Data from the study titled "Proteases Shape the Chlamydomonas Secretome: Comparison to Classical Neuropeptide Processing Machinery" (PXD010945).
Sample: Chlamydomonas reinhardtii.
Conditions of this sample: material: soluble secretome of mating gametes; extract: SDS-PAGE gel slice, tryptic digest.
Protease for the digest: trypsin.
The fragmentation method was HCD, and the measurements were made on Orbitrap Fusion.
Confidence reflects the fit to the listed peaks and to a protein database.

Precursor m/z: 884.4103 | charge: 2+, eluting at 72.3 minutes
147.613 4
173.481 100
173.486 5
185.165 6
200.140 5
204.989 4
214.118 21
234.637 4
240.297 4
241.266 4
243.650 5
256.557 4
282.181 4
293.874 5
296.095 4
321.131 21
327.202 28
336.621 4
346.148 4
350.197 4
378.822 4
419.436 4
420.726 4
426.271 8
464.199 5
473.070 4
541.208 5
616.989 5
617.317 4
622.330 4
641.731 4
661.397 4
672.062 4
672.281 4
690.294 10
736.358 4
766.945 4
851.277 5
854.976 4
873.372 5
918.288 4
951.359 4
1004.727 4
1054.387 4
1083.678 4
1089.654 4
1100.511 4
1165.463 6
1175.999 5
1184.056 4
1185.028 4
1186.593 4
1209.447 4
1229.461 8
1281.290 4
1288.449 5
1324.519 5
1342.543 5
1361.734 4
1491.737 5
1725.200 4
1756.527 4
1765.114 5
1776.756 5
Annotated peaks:
* 464.199 = y4
* 690.294 = y6
* 1229.461 = y10
* 1342.543 = y11
* 214.118 = b2
* 327.202 = b3
* 426.271 = b4
* 672.281 = y6-18
* 1165.463 = y10-64
Interpretation: VNIVINYDM[+15.9949]PESDDK (prob. 0.90)
Molecular formula: C75H118N18O29S
Monoisotopic mass: 1766.8033 Da
Intensity explained: 22%
Protein: RNA helicase (CHLRE_17g719000v5, A8JIJ1)
Species: Chlamydomonas reinhardtii
Order not fixed by the main ion series: V1-N2, N6-M9, P10-E11, S12-K15